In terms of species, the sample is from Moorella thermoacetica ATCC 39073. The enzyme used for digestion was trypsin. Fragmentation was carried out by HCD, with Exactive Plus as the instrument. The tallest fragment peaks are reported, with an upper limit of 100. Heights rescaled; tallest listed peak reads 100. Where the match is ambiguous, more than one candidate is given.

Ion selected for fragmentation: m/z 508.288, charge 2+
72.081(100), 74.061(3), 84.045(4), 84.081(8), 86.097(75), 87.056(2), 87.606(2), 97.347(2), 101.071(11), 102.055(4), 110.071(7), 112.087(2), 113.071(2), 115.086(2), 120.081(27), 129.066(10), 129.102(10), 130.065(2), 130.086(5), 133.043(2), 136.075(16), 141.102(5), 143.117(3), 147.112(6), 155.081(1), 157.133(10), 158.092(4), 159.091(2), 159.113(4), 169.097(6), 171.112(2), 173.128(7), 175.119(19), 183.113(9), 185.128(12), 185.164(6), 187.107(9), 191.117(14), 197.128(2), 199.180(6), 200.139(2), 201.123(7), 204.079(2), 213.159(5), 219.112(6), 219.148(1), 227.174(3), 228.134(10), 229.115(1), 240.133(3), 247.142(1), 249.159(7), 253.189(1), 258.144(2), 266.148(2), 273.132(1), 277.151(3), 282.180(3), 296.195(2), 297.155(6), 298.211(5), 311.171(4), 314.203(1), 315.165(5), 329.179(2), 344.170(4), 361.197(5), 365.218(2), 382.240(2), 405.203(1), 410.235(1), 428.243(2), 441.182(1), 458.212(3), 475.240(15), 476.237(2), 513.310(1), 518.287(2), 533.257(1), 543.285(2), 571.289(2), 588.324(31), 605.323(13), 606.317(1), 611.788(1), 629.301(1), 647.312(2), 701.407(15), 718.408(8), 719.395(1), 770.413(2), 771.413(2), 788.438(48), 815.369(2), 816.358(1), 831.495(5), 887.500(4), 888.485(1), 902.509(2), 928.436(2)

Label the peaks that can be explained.
y1 175.119 | y2 361.197 | y3 475.240 | y4 588.324 | y5 701.407 | y6 788.438 | y7 887.500 | b2 129.066 | b3 228.134 | b4 315.165 | y1-NH3 158.092 | y2-NH3 344.170 | y3-NH3 458.212 | y6-NH3 771.413 | b4-H2O 297.155 | b5-H2O 410.235 | a2 101.071 | a3 200.139 | int AV-CO 143.117 | int VS-CO 159.113 | int VS-H2O 169.097 | int AV 171.112 | int SL-CO 173.128 | int SL-H2O 183.113 | int VS 187.107 | int LL-CO 199.180 | int SL 201.123 | int LL 227.174 | int AVS-H2O 240.133 | int AVS 258.144 | imm. V 72.081 | imm. L/I 86.097 | imm. N 87.056 | imm. R-NH3 112.087 | imm. W 159.091

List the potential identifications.
* GAVSLLNWR [secure]